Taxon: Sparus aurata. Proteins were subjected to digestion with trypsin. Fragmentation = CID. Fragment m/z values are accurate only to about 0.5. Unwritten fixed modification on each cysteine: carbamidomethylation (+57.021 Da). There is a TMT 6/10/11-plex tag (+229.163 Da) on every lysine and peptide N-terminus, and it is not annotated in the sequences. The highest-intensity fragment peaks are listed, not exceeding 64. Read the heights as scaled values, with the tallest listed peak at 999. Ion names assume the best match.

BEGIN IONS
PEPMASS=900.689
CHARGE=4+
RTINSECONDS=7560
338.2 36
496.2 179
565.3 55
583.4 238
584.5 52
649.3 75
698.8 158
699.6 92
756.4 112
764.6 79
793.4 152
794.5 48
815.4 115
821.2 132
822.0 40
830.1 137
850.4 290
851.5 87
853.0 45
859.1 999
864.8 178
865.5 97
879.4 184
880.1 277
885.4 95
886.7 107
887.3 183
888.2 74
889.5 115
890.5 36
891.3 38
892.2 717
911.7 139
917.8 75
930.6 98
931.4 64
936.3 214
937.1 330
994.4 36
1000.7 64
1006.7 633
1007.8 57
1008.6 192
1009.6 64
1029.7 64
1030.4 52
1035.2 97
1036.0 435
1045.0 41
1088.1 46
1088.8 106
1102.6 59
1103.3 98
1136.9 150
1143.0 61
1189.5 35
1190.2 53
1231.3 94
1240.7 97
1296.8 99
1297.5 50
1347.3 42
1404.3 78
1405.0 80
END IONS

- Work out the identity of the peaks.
  338.2	y2 +YR
496.2	y4 +GT
583.4	y5 +S
793.4	y7 +PI
850.4	y8 +G
1008.6	y10 +TG
864.8	y17 2+
649.3	b10 2+
830.1	b13 2+ +VDF
879.4	b14 2+ +V
937.1	b15 2+ +D
994.4	b16 2+ +D
1189.5	b20 2+
1296.8	b22 2+ +TL
1347.3	b23 2+ +T
1404.3	b25 2+ +GG
565.3	y5-H2O
889.5	y9-H2O
698.8	b11 2+ or y14 2+
756.4	b12 2+ or y15 2+
1036.0	b17-H2O 2+ or y20-H2O 2+
584.5	y5 iso1
794.5	y7 iso1
851.5	y8 iso1
1009.6	y10 iso1

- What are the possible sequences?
  GILNNGHSFQVDFVDDTDSSTLTGGPISGTYR
Probability: 0.99

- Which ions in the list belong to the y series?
  y2, y4, y5, y7, y8, y10 and y17.

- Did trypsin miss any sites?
  No site was missed.

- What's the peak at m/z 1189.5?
  m/z 1189.5 represents b20 2+, namely the first 20 residues (GILNNGHSFQVDFVDDTDSS), charge 2+.